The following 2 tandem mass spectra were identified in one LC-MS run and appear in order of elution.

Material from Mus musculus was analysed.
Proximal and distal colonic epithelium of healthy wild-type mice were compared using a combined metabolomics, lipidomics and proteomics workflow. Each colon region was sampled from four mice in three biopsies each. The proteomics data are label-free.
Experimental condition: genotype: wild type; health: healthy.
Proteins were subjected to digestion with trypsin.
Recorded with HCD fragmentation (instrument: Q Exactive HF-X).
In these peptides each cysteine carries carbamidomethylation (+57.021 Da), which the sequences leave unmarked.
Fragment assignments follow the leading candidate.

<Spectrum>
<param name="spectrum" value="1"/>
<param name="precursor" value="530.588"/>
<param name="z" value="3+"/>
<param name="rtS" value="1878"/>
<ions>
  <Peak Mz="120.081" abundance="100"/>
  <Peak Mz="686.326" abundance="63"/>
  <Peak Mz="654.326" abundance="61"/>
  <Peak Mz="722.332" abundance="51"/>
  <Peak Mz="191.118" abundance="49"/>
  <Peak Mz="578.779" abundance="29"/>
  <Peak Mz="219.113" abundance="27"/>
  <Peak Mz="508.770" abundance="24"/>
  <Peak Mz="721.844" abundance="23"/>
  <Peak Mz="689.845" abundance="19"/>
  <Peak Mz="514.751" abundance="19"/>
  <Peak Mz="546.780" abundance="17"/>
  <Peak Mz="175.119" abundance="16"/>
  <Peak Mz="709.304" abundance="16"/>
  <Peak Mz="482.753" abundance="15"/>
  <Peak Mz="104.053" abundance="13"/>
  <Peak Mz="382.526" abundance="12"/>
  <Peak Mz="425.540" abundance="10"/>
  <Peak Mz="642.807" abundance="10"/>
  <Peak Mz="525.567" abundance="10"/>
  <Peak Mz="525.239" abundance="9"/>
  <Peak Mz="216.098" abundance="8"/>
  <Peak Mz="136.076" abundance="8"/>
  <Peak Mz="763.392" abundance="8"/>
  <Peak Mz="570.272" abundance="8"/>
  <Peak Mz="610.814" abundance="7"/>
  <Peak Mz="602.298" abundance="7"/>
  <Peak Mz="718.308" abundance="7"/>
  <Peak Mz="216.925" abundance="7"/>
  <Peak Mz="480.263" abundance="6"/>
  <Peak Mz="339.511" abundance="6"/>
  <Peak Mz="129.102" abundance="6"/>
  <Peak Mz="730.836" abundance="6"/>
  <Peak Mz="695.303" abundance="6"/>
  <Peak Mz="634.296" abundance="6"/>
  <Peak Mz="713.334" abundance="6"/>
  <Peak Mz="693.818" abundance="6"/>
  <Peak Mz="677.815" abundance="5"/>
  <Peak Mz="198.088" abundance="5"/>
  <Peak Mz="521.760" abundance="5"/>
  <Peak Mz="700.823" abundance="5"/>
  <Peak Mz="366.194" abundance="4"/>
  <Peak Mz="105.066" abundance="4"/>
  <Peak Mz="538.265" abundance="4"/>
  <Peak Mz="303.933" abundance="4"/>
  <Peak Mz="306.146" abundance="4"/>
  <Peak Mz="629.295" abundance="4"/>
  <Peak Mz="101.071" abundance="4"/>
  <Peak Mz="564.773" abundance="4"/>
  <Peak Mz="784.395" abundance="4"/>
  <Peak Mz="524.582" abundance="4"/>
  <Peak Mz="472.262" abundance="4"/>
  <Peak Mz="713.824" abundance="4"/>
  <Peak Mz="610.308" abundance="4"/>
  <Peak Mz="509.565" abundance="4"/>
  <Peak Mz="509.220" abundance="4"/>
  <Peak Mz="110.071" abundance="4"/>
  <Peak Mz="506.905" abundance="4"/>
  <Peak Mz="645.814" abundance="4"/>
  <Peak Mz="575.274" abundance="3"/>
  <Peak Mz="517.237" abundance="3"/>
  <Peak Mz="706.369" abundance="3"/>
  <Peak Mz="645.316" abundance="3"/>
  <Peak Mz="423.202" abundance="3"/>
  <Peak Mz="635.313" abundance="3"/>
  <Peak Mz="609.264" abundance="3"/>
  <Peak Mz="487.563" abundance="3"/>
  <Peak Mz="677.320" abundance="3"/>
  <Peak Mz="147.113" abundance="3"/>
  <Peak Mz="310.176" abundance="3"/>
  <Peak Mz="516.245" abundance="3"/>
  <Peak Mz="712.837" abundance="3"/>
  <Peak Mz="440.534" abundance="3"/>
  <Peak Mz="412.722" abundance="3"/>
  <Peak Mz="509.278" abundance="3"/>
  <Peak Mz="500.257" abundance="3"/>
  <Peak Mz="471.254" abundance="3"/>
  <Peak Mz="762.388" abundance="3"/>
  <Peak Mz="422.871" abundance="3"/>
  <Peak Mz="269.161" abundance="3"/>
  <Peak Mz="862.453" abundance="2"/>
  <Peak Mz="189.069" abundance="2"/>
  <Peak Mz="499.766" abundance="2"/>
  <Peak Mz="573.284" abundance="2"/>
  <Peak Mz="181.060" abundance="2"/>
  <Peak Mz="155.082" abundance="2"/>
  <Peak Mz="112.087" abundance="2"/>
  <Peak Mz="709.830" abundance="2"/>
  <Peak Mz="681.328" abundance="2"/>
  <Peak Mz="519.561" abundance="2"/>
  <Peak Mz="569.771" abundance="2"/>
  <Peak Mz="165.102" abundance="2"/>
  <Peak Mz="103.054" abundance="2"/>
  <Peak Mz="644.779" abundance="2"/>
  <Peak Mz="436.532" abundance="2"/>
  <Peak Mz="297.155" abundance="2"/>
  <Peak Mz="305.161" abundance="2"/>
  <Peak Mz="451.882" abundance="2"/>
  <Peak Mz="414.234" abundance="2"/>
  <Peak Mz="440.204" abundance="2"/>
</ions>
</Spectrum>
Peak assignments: 101.07 = Q immonium, 104.05 = M immonium, 112.09 = R-17 immonium, 120.08 = F immonium, 136.08 = Y immonium, 175.12 = y(1), 191.12 = a(2), 198.09 = int(SQ-18), 216.10 = int(SQ), 219.11 = b(2), 306.15 = b(3), 412.72 = y(7)^2+, 472.26 = y(4)-17, 482.75 = y(9)-64^2+, 514.75 = y(9)^2+, 524.58 = prec-18^3+, 546.78 = y(10)-64^2+, 569.77 = y(10)-18^2+, 570.27 = y(10)-17^2+, 578.78 = y(10)^2+, 610.81 = y(11)-64^2+, 634.30 = y(11)-17^2+, 642.81 = y(11)^2+, 654.33 = y(12)-64^2+, 677.32 = y(12)-18^2+, 677.82 = y(12)-17^2+, 686.33 = y(12)^2+, 689.85 = y(13)-64^2+, 706.37 = y(6)-17, 712.84 = y(13)-18^2+, 713.33 = y(13)-17^2+, 721.84 = y(13)^2+
Best hit: FASQQGM(+15.99)TAYGTRR (confidence 0.99)
Modified residues: oxidation on M7
Intensity explained: 61%
Organism: Mus musculus

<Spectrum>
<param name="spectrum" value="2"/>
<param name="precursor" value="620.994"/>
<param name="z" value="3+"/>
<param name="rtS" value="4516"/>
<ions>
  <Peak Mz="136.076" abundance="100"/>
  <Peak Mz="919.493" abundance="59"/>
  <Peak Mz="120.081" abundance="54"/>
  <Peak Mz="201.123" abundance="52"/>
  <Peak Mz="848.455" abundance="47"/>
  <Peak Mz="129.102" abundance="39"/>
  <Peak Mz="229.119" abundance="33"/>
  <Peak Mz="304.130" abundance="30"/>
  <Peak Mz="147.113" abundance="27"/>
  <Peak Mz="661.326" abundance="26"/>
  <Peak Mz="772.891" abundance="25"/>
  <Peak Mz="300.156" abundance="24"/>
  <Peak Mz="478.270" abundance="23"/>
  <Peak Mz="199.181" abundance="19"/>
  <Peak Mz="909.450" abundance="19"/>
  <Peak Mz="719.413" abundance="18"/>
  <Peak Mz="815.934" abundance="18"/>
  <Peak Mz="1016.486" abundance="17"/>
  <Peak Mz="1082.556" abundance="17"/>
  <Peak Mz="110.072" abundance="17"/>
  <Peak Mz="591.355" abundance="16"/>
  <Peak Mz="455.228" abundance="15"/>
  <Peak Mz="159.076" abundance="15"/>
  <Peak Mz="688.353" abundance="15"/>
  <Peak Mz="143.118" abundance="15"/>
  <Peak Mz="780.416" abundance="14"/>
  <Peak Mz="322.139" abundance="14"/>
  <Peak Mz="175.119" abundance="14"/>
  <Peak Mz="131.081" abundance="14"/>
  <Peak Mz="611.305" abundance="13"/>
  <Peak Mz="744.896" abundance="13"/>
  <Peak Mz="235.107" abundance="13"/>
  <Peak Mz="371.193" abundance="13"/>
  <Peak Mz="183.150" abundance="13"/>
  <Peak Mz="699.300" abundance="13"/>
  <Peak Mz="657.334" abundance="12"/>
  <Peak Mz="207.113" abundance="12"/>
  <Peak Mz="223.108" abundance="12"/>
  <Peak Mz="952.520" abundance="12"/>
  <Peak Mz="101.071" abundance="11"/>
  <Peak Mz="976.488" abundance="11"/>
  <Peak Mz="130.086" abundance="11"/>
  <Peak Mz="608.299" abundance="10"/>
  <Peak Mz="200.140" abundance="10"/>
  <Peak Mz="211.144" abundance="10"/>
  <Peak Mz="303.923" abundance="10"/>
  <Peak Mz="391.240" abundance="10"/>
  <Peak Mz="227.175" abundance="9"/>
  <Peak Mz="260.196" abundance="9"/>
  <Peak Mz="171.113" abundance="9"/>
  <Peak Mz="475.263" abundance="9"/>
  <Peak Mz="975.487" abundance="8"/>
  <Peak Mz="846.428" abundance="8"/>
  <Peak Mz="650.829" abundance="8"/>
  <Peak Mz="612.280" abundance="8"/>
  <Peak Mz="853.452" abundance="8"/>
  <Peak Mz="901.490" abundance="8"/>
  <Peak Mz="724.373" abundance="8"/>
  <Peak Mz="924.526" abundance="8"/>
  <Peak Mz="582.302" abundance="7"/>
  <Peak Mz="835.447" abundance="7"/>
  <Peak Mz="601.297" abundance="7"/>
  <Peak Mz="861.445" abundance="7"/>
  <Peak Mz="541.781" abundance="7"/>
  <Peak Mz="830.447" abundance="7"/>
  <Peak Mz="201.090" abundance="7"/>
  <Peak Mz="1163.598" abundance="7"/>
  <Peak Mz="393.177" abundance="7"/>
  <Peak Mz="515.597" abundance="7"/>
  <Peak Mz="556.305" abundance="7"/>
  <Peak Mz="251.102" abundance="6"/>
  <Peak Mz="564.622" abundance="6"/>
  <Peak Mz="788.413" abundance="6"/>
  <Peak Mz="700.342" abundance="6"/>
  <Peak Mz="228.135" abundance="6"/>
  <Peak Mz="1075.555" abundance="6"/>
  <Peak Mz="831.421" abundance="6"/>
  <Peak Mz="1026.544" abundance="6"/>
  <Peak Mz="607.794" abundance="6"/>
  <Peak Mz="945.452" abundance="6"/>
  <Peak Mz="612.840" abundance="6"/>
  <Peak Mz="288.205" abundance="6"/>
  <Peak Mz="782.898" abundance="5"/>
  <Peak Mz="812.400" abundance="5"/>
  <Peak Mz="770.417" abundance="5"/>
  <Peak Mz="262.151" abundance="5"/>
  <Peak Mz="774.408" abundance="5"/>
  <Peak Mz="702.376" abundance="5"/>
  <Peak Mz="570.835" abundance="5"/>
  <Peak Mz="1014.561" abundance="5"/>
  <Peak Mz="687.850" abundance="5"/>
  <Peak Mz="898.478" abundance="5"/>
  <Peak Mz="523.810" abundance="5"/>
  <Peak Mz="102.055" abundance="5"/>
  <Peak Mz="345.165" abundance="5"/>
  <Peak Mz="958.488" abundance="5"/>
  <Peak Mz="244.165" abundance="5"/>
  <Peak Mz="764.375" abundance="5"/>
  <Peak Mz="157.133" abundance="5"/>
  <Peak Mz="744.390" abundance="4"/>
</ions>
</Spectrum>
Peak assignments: 101.07 = a(2), 102.06 = E immonium, 129.10 = y(1)-18, 130.09 = y(1)-17, 131.08 = y(2)^2+, 136.08 = Y immonium, 147.11 = y(1), 455.23 = y(8)^2+, 612.28 = y(5), 812.40 = y(7), 835.45 = b(8)-18, 853.45 = b(8), 909.45 = y(8), 924.53 = a(9), 952.52 = b(9)
Best hit: GAQERLPTVPLSGMYNK (confidence 0.85)
Modified residues: none
Intensity explained: 22%
Organism: Mus musculus
Likely co-fragmented peptide: DLAALGDKVNSLGETAQR, 3+, precursor 619.99. Ions: 175.12 = y(1), 229.12 = b(2), 300.16 = b(3), 371.19 = b(4), 475.26 = y(4), 661.33 = y(6), 774.41 = y(7), 861.45 = y(8), 975.49 = y(9)